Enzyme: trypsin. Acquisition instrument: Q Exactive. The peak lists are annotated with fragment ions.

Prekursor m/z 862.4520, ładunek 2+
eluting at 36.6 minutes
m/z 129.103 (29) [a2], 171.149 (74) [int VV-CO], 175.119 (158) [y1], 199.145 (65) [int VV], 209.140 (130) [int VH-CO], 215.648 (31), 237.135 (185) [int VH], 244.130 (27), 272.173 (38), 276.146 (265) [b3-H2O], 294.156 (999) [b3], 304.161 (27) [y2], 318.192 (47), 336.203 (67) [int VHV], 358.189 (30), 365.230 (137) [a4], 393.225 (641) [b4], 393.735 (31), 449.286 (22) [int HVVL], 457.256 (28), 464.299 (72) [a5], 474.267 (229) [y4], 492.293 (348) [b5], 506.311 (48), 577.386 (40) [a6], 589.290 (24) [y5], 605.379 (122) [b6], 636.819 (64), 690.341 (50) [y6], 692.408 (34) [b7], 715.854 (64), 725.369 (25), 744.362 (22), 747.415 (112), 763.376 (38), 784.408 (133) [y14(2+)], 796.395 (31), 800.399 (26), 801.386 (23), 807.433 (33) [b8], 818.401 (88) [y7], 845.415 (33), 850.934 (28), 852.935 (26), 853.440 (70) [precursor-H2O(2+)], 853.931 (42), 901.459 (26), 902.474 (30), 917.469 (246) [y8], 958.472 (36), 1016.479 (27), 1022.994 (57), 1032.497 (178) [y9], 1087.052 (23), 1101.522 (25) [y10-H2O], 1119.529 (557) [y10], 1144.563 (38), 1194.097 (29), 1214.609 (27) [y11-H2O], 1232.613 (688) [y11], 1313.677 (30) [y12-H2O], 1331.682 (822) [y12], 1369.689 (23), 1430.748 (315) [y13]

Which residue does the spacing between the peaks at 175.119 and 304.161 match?
The difference is 129.042, which corresponds to glutamate (E), residue mass 129.043.

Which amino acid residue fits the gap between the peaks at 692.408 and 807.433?
The difference is 115.025, which corresponds to aspartate (D), residue mass 115.027.

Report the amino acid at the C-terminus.
Arginine, R.

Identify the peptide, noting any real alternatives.
GVHVVLSDVQTDAVER, very strong